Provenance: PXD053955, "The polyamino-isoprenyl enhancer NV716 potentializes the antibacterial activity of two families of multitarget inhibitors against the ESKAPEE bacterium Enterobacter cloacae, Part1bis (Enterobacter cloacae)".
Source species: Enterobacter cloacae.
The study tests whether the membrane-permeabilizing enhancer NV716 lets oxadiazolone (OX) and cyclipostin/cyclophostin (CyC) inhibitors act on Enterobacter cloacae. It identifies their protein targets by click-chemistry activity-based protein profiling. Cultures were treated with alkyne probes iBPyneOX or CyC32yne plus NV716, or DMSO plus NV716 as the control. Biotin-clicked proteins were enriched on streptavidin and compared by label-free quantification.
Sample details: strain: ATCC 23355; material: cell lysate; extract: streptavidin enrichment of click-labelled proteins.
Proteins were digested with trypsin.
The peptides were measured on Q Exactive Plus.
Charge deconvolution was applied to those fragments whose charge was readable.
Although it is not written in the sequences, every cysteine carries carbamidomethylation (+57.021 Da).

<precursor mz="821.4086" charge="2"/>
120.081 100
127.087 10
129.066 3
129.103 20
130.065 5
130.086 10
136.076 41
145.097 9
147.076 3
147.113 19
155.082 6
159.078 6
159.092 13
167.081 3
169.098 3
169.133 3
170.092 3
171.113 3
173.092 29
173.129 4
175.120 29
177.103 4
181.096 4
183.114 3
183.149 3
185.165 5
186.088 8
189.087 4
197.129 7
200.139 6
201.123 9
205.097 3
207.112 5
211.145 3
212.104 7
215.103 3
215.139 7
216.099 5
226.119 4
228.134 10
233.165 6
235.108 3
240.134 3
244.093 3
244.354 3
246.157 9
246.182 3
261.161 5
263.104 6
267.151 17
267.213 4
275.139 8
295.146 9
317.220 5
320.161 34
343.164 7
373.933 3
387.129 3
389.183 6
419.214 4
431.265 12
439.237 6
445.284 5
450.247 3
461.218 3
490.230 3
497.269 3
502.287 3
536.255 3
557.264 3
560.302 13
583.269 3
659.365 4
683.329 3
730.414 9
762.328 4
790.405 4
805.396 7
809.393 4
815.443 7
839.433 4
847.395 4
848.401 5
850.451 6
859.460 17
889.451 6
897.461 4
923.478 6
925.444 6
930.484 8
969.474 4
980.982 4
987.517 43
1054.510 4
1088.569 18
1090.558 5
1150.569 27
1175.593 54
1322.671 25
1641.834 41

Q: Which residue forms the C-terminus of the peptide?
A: Residue: lysine (K).

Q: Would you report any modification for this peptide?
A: Modifications to report: none.

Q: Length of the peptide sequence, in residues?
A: Its length is 16 residues.

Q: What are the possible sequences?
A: TAFFSTGAEAVENAVK
Posterior probability: 99%

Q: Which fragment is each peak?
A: 120.08 [imm(F)] | 1175.59 [y12] | 987.52 [y10] | 320.16 [b3] | 173.09 [b2] | 1322.67 [y13] | 129.10 [y1-H2O] | 147.11 [y1] | 1088.57 [y11] | 267.15 [internal FF-CO] | 859.46 [y8] | 560.30 [y5] | 431.27 [y4] | 130.09 [y1-NH3] | 295.15 [internal FF] | 145.10 [a2] | 730.41 [y7] | 930.48 [y9] | 186.09 [internal NA] | 343.16 [internal VEN] | 159.08 [internal TG] | 155.08 [b2-H2O] | 317.22 [y3] | 207.11 [internal FS-CO] | 216.10 [internal EN-CO] | 659.37 [y6] | 189.09 [internal ST] | 246.18 [y2] | 171.11 [internal AV] | 235.11 [internal FS] | 536.26 [b5-H2O] | 129.07 [internal GA] | 244.09 [internal EN]

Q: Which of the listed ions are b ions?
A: b2 and b3.

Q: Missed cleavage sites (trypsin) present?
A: None.